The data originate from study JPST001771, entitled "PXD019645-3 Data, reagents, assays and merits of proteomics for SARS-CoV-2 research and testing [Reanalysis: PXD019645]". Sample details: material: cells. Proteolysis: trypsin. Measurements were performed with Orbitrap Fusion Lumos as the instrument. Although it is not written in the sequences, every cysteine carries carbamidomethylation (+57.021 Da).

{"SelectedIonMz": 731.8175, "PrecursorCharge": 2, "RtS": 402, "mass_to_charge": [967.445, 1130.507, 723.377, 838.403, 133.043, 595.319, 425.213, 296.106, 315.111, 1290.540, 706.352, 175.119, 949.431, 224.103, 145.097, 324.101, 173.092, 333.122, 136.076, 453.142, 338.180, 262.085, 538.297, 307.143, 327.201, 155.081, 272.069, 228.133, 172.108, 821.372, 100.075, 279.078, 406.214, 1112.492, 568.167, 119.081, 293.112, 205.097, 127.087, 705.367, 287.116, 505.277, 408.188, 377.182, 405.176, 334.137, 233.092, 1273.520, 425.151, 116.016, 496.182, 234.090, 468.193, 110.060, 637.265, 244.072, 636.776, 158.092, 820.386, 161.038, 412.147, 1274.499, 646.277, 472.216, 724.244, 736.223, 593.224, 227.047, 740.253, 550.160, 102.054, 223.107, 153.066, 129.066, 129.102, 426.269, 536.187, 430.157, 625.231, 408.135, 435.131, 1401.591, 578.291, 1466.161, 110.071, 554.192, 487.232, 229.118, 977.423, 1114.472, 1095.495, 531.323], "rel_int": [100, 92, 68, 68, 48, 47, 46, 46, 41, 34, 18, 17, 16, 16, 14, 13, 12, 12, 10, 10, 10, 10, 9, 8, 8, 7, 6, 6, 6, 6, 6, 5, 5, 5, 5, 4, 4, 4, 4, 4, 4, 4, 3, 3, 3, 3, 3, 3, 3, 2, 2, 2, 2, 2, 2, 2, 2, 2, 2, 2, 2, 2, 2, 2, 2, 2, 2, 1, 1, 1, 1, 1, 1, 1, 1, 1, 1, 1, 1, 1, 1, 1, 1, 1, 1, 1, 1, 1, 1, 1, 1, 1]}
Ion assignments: [(175.119, "y1 +R"), (338.180, "y2 +Y"), (425.213, "y3 +S"), (538.297, "y4 +I"), (595.319, "y5 +G"), (723.377, "y6 +Q"), (838.403, "y7 +D"), (967.445, "y8 +E"), (1130.507, "y9 +Y"), (1290.540, "y10 +C"), (173.092, "b2 +AT"), (333.122, "b3 +C"), (496.182, "b4 +Y"), (625.231, "b5 +E"), (740.253, "b6 +D"), (158.092, "y1-NH3"), (408.188, "y3-NH3"), (578.291, "y5-NH3"), (705.367, "y6-H2O"), (706.352, "y6-NH3"), (820.386, "y7-H2O"), (821.372, "y7-NH3"), (949.431, "y8-H2O"), (1112.492, "y9-H2O"), (1273.520, "y10-NH3"), (637.265, "y10-NH3++"), (155.081, "b2-H2O"), (315.111, "b3-H2O"), (145.097, "a2"), (468.193, "a4"), (234.090, "internal-TC-CO"), (244.072, "internal-TC-H2O"), (262.085, "internal-TC"), (293.112, "internal-YE"), (296.106, "internal-CY-CO"), (324.101, "internal-CY"), (425.151, "internal-TCY"), (430.157, "internal-EDQG"), (435.131, "internal-CYE-H2O"), (453.142, "internal-CYE"), (554.192, "internal-TCYE"), (568.167, "internal-CYED"), (102.054, "immonium E"), (133.043, "immonium C(cam)"), (136.076, "immonium Y")]
Peptide: ATCYEDQGISYR (prob. 99%)
Molecular formula: C61H91N17O23S | Calculated mass: 1461.6194 Da | Bonds covered: 10 of 11 | Observed mass: 1461.620 Da